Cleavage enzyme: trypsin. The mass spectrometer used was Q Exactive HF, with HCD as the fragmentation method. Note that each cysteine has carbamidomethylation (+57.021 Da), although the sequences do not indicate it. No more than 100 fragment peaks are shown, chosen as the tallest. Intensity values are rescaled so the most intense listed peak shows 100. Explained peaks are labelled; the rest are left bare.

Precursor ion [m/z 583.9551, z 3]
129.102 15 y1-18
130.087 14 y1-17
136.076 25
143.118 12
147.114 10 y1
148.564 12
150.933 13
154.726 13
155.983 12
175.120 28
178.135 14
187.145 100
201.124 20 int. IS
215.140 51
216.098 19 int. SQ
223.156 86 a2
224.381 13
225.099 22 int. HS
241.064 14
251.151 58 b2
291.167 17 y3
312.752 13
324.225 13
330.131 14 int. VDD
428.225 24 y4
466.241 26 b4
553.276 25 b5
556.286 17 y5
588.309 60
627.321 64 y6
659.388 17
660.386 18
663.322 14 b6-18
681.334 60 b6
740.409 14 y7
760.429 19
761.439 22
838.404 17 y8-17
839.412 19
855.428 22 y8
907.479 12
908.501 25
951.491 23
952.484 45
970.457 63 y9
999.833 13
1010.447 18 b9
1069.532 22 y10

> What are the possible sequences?
- HISQSQVDDLAQHSGK | 0.99

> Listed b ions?
b2, b4, b5, b6 and b9.